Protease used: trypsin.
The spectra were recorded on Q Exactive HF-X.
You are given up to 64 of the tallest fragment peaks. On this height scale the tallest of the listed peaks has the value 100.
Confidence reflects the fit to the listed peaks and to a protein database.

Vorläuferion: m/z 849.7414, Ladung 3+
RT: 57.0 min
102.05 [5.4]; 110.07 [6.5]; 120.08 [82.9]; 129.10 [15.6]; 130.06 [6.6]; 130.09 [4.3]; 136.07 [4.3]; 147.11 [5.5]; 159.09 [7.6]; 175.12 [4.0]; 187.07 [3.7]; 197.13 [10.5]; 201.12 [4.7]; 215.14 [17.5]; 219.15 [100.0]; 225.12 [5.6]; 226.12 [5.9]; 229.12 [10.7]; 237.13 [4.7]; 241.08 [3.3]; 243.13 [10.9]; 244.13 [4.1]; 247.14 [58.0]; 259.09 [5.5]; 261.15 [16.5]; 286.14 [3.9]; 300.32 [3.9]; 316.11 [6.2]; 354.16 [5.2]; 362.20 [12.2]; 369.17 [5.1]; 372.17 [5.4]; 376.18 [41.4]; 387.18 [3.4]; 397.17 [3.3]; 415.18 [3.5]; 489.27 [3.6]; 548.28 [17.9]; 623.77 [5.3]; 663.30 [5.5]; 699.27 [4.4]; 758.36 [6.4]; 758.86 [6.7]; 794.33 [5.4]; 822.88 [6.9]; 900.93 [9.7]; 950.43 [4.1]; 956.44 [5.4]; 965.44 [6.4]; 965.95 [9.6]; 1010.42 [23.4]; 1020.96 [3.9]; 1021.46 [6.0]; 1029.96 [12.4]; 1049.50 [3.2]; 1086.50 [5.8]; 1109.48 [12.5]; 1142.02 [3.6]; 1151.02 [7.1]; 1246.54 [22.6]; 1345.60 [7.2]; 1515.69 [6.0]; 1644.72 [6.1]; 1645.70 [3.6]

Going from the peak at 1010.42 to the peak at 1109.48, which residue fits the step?
gap=99.06; residue=valine (V); residue mass=99.07

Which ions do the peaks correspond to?
y1+: 147.11
y2+: 261.15
y3+: 362.20
y4+: 548.28
y5+: 663.30
y6+: 794.33
y8+: 1010.42
y9+: 1109.48
y10+: 1246.54
y10++: 623.77
y11+: 1345.60
y13+: 1515.69
y13++: 758.36
y14++: 822.88
y16++: 900.93
y17++: 965.44
y18++: 1029.96
y19++: 1086.50
y20++: 1151.02
b2+: 247.14
b3+: 376.18
b4+: 489.27
y1-H2O+: 129.10
y1-NH3+: 130.09
y2-NH3+: 244.13
y17-H2O++: 956.44
y18-H2O++: 1020.96
y18-NH3++: 1021.46
y20-H2O++: 1142.02
a2+: 219.15
int. EG: 187.07
int. VE-CO: 201.12
int. EI-CO: 215.14
int. EI-H2O: 225.12
int. VE: 229.12
int. VH: 237.13
int. EE-H2O: 241.08
int. EI: 243.13
int. EE: 259.09
int. EGV: 286.14
int. EEG: 316.11
int. EIE-H2O: 354.16
int. EIE: 372.17
int. EEGV: 415.18
immonium E: 102.05
immonium H: 110.07
immonium F: 120.08
immonium W: 159.09
y13++ isotope: 758.86
y17++ isotope: 965.95

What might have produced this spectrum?
FVEIEEGVEGLVHVSEMDWTNK
Reliability: 99%